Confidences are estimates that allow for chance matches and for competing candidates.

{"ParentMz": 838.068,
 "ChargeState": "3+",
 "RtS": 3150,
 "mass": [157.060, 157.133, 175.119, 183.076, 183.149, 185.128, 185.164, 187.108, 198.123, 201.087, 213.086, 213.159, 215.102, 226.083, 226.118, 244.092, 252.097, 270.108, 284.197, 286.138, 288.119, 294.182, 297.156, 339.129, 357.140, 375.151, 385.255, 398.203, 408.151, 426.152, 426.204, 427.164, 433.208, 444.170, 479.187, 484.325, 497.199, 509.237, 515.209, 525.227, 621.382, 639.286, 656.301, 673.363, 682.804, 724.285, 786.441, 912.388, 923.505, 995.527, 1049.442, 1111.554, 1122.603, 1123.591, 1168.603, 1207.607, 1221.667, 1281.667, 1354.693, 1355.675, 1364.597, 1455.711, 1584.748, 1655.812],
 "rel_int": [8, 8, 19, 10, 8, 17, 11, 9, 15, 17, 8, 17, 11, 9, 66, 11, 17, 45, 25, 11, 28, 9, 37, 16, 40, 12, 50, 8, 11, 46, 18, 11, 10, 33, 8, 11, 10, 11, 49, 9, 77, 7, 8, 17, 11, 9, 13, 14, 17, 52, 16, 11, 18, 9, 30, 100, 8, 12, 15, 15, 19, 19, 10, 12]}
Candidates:
  [+42.0106]-ASSSSAVPQAETFPDGTTDHVPLR [99%]
PTMs: acetylation on the N-terminus
Chemical formula: C107H166N30O40
Matched intensity: 54%
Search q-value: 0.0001
Species: Madurella mycetomatis
Measured neutral mass: 2511.182 Da
Residues the ladder does not order: A1-S2, S5-Q9, A10-E11, T12-F13, P14-D15, G16-D19, P22-L23
Fragment matches:
ion	m/z
y1	175.119
b2-H2O	183.076
internal PQ-CO	198.123
b2	201.087
internal PD	213.086
internal PQ	226.118
b3-H2O	270.108
b3	288.119
internal PQA	297.156
b4-H2O	357.140
b4	375.151
y3	385.255
b5-H2O	444.170
y4	484.325
b6-H2O	515.209
y5	621.382
y9	995.527
y11	1207.607
y13	1455.711
y15	1655.812

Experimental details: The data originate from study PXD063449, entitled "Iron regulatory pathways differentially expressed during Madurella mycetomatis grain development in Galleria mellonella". Species of origin: Madurella mycetomatis. Sample conditions: strain: MM55; material: mycelia; treatment: iron limitation; time: 7 days; medium: iron-deplete yeast nitrogen base with glucose and glutamine, pH 6.5; extract: SDS lysate, FASP tryptic digest. enzyme=trypsin. Acquisition: HCD on Q Exactive.